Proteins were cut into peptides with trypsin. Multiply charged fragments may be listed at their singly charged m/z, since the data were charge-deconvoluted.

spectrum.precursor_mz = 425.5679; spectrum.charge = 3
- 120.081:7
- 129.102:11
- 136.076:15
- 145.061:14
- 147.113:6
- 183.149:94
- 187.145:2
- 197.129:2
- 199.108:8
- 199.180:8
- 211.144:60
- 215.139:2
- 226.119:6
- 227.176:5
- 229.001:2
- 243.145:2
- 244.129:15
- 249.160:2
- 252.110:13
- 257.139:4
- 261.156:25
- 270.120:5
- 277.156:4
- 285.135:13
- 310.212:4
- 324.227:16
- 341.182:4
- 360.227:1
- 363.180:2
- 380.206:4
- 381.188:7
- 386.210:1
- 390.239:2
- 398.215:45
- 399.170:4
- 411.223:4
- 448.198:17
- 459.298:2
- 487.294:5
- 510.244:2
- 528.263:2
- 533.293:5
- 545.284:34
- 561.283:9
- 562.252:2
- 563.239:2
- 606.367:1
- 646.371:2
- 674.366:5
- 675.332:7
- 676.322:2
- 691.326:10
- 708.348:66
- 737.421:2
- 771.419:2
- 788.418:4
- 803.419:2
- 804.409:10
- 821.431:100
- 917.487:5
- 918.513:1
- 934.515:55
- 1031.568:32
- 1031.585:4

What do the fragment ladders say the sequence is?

The 3+ precursor at m/z 425.5679 corresponds to a neutral mass of 1273.682 Da.

y series, C-terminal end first, starting from the mass of water plus a proton (19.018):
y1 147.113: +128.095 = K
y2 261.156: +114.043 = N
y3 398.215: +137.059 = H
y4 545.284: +147.069 = F
y5 708.348: +163.064 = Y
y6 821.431: +113.083 = L/I
y7 934.515: +113.084 = L/I
y8 1031.568: +97.053 = P
Last y ion to MH+: 243.12 = a gap that may be D + K, or R + S (this step gives no order)

b ladder, starting at 1.007 for a proton, read from the N-terminus:
b2 145.061: +144.054 = a gap that may be G + S (this step gives no order)
b3 244.129: +99.068 = V
b4 341.182: +97.053 = P

What the steps support is [144.054 Da]VPLLYFHNK; they leave the rest open. L = Leu or Ile.

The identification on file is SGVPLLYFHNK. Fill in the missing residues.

144.054 = SG (calculated 144.053)
Calculated mass 1273.682 Da; observed 1273.682 Da.

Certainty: secure
Peak annotations: 821.431 -> y6+, 183.149 -> int(PL-CO), 708.348 -> y5+, 211.144 -> int(PL), 934.515 -> y7+, 398.215 -> y3+, 545.284 -> y4+, 1031.568 -> y8+, 261.156 -> y2+, 448.198 -> int(YFH), 324.227 -> int(PLL), 244.129 -> b3+, 136.076 -> Y immonium, 145.061 -> b2+, 285.135 -> int(FH), 252.110 -> int(HN), 129.102 -> y1-H2O+, 691.326 -> y5-NH3+, 804.409 -> y6-NH3+, 561.283 -> int(LYFH), 199.180 -> int(LL-CO), 120.081 -> F immonium, 381.188 -> y3-NH3+, 226.119 -> b3-H2O+, 147.113 -> y1+, 227.176 -> int(LL), 487.294 -> int(PLLY), 917.487 -> y7-NH3+, 277.156 -> int(LY), 380.206 -> y3-H2O+, 341.182 -> b4+, 310.212 -> int(VPL), 257.139 -> int(FH-CO), 411.223 -> y6++, 249.160 -> int(LY-CO), 771.419 -> int(PLLYFH), 390.239 -> int(LLY), 197.129 -> int(VP), 243.145 -> y2-H2O+